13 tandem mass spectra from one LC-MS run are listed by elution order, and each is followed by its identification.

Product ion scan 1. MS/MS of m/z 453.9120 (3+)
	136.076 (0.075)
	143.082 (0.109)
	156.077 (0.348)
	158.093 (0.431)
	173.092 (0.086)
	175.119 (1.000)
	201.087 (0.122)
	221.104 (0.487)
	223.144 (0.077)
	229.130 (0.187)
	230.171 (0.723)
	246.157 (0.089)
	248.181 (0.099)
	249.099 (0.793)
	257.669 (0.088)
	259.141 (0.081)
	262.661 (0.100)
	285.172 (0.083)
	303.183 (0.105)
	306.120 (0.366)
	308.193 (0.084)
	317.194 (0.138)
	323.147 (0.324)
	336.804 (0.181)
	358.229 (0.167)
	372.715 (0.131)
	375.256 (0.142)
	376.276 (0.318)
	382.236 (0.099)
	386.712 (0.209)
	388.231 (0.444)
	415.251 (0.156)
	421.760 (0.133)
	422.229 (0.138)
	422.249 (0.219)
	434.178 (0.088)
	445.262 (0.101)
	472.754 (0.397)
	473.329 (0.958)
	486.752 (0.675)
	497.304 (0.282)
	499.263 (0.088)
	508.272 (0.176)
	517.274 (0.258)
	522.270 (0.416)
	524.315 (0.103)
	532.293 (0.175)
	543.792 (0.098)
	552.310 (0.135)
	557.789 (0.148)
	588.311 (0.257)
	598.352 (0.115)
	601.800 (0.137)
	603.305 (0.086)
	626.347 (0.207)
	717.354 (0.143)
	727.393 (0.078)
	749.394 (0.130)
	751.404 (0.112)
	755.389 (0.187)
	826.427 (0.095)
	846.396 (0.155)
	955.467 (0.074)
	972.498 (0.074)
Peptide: [+229.1629]-QREEAEAAAR
ID confidence: very strong
Fragment assignments:
y1	175.119
tag ion	230.171
b6^2	486.752
y4	388.231
y1-NH3	158.093
b7^2	522.270
b2-NH3	497.304
y5	517.274
y6	588.311
b4^2	386.712
b3-NH3	626.347
b4-NH3	755.389
y2-NH3	229.130
b1	358.229
y8	846.396
b8^2	557.789
y7	717.354
b5^2	422.229
y3	317.194
EA internal	201.087
AA internal	143.082
b5-NH3	826.427
y2	246.157
y5-H2O	499.263
b2^2	257.669
EA-CO internal	173.092
y5^2	259.141
b6-NH3	955.467
b6	972.498

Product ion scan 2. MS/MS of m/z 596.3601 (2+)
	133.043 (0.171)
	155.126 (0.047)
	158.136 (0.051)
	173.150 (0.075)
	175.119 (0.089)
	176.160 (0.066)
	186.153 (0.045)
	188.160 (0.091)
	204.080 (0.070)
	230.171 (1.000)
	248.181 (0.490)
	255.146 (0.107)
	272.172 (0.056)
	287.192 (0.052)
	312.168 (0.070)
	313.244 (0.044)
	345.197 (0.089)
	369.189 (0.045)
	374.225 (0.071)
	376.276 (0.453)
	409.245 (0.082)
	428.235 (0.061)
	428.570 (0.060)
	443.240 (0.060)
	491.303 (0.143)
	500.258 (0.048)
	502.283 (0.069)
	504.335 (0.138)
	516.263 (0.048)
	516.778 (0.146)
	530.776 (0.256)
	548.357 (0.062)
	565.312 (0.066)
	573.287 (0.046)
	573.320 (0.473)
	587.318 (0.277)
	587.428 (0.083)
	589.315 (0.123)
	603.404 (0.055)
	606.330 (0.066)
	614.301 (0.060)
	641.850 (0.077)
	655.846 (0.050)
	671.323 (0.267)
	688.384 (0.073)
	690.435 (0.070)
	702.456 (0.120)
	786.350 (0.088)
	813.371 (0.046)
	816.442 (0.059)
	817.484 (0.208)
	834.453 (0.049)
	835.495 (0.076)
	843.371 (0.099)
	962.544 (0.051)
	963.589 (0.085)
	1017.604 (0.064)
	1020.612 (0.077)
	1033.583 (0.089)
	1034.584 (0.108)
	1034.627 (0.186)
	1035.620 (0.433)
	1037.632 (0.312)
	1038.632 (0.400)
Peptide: [+229.1629]-GSQSVQK[+229.1629]
ID confidence: strong
Fragment assignments:
tag ion	230.171
y1	376.276
y2	504.335
b4	589.315
b5	688.384
b2	374.225
y4	690.435
b3	502.283
b6	816.442
y3	603.404
b1	287.192

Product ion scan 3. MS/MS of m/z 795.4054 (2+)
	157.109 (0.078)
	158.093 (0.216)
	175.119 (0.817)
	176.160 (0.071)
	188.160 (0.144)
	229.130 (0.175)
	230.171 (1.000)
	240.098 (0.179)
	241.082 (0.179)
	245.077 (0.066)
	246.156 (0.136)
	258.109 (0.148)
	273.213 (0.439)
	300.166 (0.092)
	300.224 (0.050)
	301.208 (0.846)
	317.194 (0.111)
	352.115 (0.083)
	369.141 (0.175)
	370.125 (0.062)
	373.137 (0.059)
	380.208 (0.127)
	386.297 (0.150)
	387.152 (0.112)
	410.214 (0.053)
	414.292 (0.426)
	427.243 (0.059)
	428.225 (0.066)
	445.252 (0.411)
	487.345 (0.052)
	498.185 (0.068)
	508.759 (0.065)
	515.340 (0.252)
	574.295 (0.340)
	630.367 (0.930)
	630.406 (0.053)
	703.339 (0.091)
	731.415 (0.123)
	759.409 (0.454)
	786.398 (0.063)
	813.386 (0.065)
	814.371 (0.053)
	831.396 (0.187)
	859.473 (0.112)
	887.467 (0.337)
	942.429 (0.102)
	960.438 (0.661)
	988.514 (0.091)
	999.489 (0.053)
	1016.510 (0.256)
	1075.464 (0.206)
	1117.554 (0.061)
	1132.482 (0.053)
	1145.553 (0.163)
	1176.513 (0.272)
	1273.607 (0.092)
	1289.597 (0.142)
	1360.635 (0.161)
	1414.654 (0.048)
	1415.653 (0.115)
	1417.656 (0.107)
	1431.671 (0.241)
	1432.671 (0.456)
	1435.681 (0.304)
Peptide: [+229.1629]-ALTDEQEEQAAR
ID confidence: very strong
Fragment assignments:
tag ion	230.171
b4	630.367
b1	301.208
y1	175.119
y8	960.438
b5	759.409
a1	273.213
b2	414.292
y4	445.252
y5	574.295
b6	887.467
y10	1176.513
b7	1016.510
b3	515.340
y1-NH3	158.093
y9	1075.464
y7	831.396
EQ-H2O internal	240.098
EQE-H2O internal	369.141
y2-NH3	229.130
b8	1145.553
a2	386.297
EQ internal	258.109
y11	1289.597
y2	246.156
a5	731.415
a6	859.473
EQE internal	387.152
y3	317.194
y8-H2O	942.429
b9	1273.607
y3-NH3	300.166
y6	703.339
a7	988.514
y1-H2O	157.109
DE internal	245.077
y4-NH3	428.225
y7-H2O	813.386
prec-H2O^2	786.398
a8	1117.554
y4-H2O	427.243
DEQ internal	373.137
b7-NH3	999.489
y7-NH3	814.371
a3	487.345

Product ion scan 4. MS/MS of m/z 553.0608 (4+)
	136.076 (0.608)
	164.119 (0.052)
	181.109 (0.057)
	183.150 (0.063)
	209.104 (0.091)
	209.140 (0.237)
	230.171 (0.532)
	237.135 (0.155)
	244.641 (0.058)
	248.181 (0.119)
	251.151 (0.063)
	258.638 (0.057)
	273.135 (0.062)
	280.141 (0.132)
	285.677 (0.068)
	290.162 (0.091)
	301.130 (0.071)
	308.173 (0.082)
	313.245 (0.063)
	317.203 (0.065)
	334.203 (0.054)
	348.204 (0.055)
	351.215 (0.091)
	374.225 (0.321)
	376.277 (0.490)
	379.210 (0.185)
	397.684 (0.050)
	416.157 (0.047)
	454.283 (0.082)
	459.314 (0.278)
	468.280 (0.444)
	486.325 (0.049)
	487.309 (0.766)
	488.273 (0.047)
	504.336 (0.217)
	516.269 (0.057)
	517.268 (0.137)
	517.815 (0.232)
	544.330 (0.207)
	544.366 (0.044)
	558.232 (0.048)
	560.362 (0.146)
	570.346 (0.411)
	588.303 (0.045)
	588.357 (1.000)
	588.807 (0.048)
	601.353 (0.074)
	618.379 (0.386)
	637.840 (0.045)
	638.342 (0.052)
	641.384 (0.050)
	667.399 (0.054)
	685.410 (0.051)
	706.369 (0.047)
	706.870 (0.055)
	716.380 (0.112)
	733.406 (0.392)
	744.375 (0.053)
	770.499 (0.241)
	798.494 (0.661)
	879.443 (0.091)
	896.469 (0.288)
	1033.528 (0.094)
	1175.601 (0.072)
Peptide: [+229.1629]-SGLTPLHVAAHYDNQK[+229.1629]
ID confidence: very strong
Fragment assignments:
b4	588.357
b3	487.309
b6	798.494
immonium Y	136.076
tag ion	230.171
y1	376.277
b7^2	468.280
b4-H2O	570.346
y4	733.406
y3	618.379
b2	374.225
y5	896.469
a3	459.314
a6	770.499
HV-CO internal	209.140
b8^2	517.815
y2	504.336
b9-H2O^2	544.330
HVAA internal	379.210
HV internal	237.135
a4	560.362
y6^2	517.268
AAH internal	280.141
y4-NH3	716.380
y6	1033.528
y5-NH3	879.443
AH internal	209.104
HVA internal	308.173
y3-NH3	601.353
y8	1175.601
HY internal	301.130
b1	317.203
LH internal	251.151
HY-CO internal	273.135
AH-CO internal	181.109
y10^2 isotope	706.870
PLH internal	348.204
b5-H2O	667.399
y9^2 isotope	638.342
b5	685.410
y2-H2O	486.325
y8^2 isotope	588.807
y10^2	706.369
HYD internal	416.157
y8^2	588.303
y9^2	637.840

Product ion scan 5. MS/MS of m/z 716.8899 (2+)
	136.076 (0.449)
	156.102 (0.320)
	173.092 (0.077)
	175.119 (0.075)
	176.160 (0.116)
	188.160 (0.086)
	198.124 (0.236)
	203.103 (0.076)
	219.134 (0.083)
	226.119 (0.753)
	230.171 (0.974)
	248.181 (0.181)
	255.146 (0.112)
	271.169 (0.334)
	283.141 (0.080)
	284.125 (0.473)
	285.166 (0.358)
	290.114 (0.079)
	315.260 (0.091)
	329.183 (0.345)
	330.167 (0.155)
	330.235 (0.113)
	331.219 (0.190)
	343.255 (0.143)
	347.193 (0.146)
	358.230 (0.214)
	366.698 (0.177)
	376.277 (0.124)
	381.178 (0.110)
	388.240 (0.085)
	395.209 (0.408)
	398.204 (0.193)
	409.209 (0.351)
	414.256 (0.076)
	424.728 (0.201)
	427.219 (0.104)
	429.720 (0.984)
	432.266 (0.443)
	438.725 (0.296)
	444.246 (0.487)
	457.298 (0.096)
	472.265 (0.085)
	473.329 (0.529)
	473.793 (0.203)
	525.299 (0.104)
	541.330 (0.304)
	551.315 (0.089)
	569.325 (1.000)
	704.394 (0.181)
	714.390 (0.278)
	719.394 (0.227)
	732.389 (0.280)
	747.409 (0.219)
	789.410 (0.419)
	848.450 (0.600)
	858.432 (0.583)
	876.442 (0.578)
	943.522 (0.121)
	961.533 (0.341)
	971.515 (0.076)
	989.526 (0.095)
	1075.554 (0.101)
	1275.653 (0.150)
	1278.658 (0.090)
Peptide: [+229.1629]-QVFDLSQGGPR
ID confidence: strong
Fragment assignments:
tag ion	230.171
y7	714.390
b4	719.394
b1	358.230
a1	330.235
y2-NH3	255.146
y10	1075.554
b2	457.298
y1	175.119

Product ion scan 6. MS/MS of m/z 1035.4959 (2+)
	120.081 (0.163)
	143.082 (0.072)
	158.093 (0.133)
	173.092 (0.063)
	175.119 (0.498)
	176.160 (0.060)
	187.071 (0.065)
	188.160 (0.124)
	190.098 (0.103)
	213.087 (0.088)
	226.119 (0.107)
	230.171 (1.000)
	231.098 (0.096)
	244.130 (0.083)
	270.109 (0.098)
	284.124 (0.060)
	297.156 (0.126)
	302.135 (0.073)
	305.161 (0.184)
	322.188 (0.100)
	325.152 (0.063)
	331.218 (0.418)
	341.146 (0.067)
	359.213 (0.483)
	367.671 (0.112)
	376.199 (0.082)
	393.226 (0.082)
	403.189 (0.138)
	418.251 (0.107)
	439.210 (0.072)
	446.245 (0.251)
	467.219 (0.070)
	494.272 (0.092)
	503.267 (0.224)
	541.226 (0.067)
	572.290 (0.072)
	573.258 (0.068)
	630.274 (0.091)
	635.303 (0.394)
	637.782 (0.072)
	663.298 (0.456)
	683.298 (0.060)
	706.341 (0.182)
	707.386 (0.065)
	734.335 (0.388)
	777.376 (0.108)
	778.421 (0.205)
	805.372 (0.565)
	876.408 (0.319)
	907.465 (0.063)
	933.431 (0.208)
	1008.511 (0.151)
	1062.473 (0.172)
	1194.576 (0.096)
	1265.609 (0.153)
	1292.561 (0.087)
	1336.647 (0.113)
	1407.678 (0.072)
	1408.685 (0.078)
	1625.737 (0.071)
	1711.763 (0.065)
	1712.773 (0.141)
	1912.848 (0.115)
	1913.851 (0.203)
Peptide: [+229.1629]-ESGC[+57.0215]AAAGETEAAAATAFR
ID confidence: very strong
Fragment assignments:
tag ion	230.171
b6	805.372
y1	175.119
b1	359.213
b4	663.298
a1	331.218
a4	635.303
b5	734.335
b7	876.408
b2	446.245
b3	503.267
b8	933.431
y8	778.421
y2-NH3	305.161
a5	706.341
b9	1062.473
immonium F	120.081
y13	1265.609
y10	1008.511
y1-NH3	158.093
y14	1336.647
a6	777.376
AAT-H2O internal	226.119
a2	418.251
y2	322.188
y12	1194.576
ET internal	231.098
y4	494.272
ET-H2O internal	213.087
b11	1292.561
AAT internal	244.130
y3	393.226
y3-NH3	376.199
y15 isotope	1408.685
TEA internal	302.135
y15	1407.678
AA internal	143.082
y7	707.386
GE internal	187.071
y18	1711.763
y9	907.465
AT internal	173.092
TEA-H2O internal	284.124

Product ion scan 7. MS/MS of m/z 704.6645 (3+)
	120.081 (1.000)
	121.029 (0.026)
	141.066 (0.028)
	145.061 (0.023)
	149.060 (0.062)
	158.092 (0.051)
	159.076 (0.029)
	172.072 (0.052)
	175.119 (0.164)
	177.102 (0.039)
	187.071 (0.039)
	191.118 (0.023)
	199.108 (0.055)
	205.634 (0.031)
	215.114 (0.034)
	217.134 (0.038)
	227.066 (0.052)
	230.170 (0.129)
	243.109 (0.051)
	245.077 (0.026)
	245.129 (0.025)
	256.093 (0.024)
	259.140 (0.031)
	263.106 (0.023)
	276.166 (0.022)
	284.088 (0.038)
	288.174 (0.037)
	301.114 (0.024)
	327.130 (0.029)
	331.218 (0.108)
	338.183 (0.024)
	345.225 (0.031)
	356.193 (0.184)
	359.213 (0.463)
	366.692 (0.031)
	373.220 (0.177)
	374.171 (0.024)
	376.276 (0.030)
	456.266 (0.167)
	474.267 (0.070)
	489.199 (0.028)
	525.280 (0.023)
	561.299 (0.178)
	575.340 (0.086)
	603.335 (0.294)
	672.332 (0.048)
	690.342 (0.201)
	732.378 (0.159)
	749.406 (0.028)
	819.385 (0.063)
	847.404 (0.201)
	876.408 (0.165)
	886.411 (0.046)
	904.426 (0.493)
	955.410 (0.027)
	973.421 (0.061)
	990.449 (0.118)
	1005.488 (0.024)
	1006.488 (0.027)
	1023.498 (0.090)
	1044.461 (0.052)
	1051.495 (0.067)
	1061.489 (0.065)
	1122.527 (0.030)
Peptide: [+229.1629]-EPFEDGFANGEESTPTR
ID confidence: very strong
Fragment assignments:
immonium F	120.081
b6	904.426
b1	359.213
b3	603.335
b5	847.404
y6	690.342
y3-NH3	356.193
y5	561.299
y3	373.220
b2	456.266
y8	876.408
y1	175.119
b4	732.378
tag ion	230.170
y9	990.449
a1	331.218
a7	1023.498
a3	575.340
y4	474.267
b7	1051.495
y10	1061.489
y7	819.385
y9-NH3	973.421
TP internal	199.108
ED-H2O internal	227.066
NG internal	172.072
y10-NH3	1044.461
y1-NH3	158.092
ANG internal	243.109
y6-H2O	672.332
b6-H2O	886.411
GE internal	187.071
PF-CO internal	217.134
y2-NH3	259.140
b8	1122.527
GE-CO internal	159.076
PFED internal	489.199
ED internal	245.077
PF internal	245.129
PFE internal	374.171
NGE internal	301.114
y2	276.166

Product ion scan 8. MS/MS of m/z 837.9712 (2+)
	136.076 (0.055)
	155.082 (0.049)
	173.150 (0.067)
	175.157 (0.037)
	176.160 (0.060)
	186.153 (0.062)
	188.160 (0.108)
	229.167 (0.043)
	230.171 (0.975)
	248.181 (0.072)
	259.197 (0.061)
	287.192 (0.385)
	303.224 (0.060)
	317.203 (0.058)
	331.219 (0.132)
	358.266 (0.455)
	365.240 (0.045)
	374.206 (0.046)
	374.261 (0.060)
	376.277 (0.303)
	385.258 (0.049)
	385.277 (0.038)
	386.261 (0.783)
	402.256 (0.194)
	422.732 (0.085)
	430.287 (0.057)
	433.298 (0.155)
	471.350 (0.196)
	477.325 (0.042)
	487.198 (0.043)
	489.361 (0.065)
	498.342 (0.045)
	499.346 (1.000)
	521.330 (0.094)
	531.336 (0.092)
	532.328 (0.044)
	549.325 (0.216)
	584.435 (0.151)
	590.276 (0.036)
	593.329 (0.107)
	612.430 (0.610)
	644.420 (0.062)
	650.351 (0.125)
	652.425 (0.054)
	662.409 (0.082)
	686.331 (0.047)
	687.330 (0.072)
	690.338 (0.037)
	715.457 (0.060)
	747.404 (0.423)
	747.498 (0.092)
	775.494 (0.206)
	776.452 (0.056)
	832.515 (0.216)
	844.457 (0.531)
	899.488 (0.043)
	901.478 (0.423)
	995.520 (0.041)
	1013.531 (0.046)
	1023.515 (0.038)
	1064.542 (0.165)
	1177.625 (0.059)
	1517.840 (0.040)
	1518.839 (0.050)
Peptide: [+229.1629]-TAFINSC[+57.0215]YIK[+229.1629]
ID confidence: very strong
Fragment assignments:
tag ion	230.171
y1-H2O	358.266
y1	376.277
b3	549.325
y2-H2O	471.350
b2	402.256
b1	331.219
a3	521.330
b4	662.409
y2	489.361
a1	303.224
a2	374.261
b5	776.452
immonium Y	136.076
y3	652.425
y6	1013.531
y5	899.488
y6-H2O	995.520
b7	1023.515
Looks chimeric with: [+229.1629]-GVLLYGPPGC[+57.0215]GK[+229.1629] (2+, m/z 838.49): b2 386.261, y2 433.298, b3 499.346, y3 593.329, b4 612.430, y4 650.351, y5 747.404, b5 775.494, b6 832.515, y6 844.457, y7 901.478, y8 1064.542, y9 1177.625

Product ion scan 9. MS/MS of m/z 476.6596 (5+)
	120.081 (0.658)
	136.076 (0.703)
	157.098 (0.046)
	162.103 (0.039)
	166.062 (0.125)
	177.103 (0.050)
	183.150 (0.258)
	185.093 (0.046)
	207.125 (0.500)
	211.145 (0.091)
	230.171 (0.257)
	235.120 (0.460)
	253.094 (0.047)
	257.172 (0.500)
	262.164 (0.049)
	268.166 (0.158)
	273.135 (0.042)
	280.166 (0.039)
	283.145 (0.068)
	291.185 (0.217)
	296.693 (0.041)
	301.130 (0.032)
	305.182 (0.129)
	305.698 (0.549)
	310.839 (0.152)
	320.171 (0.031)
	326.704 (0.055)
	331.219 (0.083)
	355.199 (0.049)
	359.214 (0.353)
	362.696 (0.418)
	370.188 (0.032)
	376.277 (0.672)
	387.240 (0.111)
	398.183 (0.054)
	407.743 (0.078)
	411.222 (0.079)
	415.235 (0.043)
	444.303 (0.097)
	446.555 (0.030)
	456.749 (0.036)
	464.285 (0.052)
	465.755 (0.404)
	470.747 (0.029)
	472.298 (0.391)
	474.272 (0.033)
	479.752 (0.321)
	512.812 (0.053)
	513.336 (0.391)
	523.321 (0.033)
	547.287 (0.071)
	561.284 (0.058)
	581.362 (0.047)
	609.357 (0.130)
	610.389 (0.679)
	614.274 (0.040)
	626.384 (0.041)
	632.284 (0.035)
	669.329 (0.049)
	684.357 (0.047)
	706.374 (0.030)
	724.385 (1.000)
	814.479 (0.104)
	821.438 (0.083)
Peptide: [+229.1629]-ELHDPHYFSPIGFPHK[+229.1629]
ID confidence: very strong
Fragment assignments:
b4	724.385
immonium Y	136.076
y3	610.389
y1	376.277
immonium F	120.081
y3^2	305.698
y2^2	257.172
PH-CO internal	207.125
PH internal	235.120
b4^2	362.696
y2	513.336
b2	472.298
b1	359.214
b6^2	479.752
PI-CO internal	183.150
tag ion	230.171
PIG internal	268.166
b3	609.357
b3^2	305.182
y5	814.479
a2	444.303
PI internal	211.145
b5	821.438
a1	331.219
b5^2	411.222
y5^2	407.743
b7^2	561.284
PHY internal	398.183
y7^2	512.812
y6^2	464.285
b9-H2O^2	669.329
SPIG internal	355.199
HD internal	253.094
a3	581.362
SP internal	185.093
SP-CO internal	157.098
PIGF internal	415.235
HY-CO internal	273.135
PHYFS internal	632.284
HY internal	301.130
b6^3	320.171
b4-H2O	706.374
b6-H2O^2	470.747

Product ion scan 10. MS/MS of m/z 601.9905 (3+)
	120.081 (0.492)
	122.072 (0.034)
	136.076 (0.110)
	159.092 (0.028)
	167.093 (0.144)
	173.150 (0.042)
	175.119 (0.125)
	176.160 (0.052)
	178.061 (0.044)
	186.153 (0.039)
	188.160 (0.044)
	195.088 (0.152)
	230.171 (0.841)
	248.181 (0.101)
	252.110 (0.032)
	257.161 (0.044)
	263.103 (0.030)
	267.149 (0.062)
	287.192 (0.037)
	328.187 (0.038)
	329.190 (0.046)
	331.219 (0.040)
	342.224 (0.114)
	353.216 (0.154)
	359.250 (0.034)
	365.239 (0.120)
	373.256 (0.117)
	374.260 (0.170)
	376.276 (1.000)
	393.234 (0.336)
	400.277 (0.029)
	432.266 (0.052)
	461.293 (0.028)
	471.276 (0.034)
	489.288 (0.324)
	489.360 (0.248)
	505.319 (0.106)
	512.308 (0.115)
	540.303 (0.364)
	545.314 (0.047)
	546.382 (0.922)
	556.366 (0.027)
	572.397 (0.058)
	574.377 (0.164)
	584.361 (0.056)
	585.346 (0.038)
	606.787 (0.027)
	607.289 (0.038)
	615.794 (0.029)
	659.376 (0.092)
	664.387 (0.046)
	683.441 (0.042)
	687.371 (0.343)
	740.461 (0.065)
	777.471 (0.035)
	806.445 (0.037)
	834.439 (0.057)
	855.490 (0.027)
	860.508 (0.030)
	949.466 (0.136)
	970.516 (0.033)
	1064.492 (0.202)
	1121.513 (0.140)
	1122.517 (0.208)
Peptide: [+229.1629]-YFFFDDGHGLK[+229.1629]
ID confidence: very strong
Fragment assignments:
y1	376.276
y3	546.382
tag ion	230.171
immonium F	120.081
b2	540.303
b3	687.371
b1	393.234
y2	489.360
b6	1064.492
GH internal	195.088
GH-CO internal	167.093
b7	1121.513
b5	949.466
a1	365.239
a2	512.308
y4^2	342.224
immonium Y	136.076
a3	659.376
y5	740.461
b4	834.439
y4	683.441
a4	806.445
y1-NH3	359.250
y7	970.516
GHG internal	252.110
FD internal	263.103
y6	855.490

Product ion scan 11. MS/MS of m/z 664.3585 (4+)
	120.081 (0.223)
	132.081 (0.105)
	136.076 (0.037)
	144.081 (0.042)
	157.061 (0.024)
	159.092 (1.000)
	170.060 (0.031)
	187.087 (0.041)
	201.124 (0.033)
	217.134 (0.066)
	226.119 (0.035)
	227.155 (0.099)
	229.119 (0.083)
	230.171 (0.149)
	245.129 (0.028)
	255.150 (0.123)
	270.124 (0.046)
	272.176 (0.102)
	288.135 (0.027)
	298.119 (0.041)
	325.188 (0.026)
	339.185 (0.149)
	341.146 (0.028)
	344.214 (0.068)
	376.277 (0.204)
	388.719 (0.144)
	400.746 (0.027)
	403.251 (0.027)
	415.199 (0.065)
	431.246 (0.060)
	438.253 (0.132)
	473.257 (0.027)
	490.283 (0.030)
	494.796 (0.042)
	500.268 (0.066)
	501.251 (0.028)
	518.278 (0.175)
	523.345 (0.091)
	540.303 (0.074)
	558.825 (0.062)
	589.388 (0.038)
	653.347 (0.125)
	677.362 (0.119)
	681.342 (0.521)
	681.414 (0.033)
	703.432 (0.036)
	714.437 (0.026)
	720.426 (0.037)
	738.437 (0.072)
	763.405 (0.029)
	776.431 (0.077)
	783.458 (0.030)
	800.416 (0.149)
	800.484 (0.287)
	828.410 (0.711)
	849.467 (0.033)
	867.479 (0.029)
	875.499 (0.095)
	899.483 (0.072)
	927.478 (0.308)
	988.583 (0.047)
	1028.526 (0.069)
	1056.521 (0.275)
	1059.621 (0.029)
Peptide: [+229.1629]-YFHVVIAGPQDSPFEGGTFK[+229.1629]
ID confidence: very strong
Fragment assignments:
immonium F	120.081
y1	376.277
b3^2	339.185
tag ion	230.171
b4^2	388.719
b5^2	438.253
b3	677.362
b5	875.499
y2	523.345
b4	776.431
b2	540.303
y5	738.437
b8^2	558.825
b6	988.583
b6^2	494.796
immonium Y	136.076
y5-H2O	720.426
AGP internal	226.119
y6-H2O	849.467
y4	681.414
b12-H2O^2	763.405
y6	867.479
b7	1059.621
PQD internal	341.146

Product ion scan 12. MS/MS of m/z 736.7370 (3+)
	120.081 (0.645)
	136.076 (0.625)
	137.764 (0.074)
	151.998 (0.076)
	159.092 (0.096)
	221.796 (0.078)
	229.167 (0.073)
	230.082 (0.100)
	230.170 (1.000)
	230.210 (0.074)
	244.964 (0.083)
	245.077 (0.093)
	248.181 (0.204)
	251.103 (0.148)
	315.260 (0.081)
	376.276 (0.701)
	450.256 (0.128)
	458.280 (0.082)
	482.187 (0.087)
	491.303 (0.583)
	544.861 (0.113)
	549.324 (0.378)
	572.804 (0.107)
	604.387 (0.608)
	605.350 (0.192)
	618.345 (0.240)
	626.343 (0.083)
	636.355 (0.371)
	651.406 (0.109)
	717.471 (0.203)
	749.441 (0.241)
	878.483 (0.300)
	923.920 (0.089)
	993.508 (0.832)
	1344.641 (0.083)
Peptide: [+229.1629]-GYVSLEDYTSFLIDK[+229.1629]
ID confidence: very strong
Fragment assignments:
tag ion	230.170
b7	993.508
y1	376.276
immonium F	120.081
immonium Y	136.076
y3	604.387
y2	491.303
b3	549.324
b4	636.355
b6	878.483
b5	749.441
b4-H2O	618.345
y4	717.471
b2	450.256
ED internal	245.077
b10	1344.641

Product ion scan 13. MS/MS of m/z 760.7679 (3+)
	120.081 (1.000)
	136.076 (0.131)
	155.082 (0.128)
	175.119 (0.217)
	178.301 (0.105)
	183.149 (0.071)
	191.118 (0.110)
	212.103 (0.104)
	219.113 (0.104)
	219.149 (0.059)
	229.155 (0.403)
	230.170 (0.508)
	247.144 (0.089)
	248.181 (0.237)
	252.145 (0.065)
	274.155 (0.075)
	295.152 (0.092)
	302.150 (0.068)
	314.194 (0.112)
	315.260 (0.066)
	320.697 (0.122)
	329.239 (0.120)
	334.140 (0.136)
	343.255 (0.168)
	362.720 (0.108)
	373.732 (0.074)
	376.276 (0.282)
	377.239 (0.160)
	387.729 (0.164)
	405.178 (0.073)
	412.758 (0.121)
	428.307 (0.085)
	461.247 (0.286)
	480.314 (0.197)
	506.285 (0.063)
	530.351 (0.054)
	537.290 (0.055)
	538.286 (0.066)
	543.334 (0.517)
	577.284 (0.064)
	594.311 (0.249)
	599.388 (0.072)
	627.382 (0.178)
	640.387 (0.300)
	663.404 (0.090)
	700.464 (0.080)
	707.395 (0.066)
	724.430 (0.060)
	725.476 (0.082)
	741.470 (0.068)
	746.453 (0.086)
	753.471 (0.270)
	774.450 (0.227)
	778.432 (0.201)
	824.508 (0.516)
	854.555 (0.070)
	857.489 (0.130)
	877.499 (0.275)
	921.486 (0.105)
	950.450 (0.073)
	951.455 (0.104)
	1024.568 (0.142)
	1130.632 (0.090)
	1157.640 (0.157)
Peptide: [+229.1629]-VVDPLAFADVFVALGPQHR
ID confidence: very strong
Fragment assignments:
immonium F	120.081
b3	543.334
b6	824.508
tag ion	230.170
b4	640.387
y8	877.499
b5	753.471
y5	594.311
y1	175.119
y7	778.432
b9	1157.640
y9	1024.568
FAD internal	334.140
GP internal	155.082
b1	329.239
AF-CO internal	191.118
AF internal	219.113
y2-NH3	295.152
VF internal	247.144
b2	428.307
a5	725.476
AFAD internal	405.178
y6	707.395
y5-NH3	577.284
VF-CO internal	219.149
y4	537.290

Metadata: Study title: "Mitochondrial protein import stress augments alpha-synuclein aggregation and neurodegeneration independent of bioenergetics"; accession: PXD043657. Species: Mus musculus. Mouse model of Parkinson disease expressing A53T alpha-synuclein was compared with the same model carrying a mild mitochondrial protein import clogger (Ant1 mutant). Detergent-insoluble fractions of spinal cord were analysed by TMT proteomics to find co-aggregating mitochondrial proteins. The proteins were cleaved with trypsin. For these measurements the instrument was Orbitrap Fusion Lumos.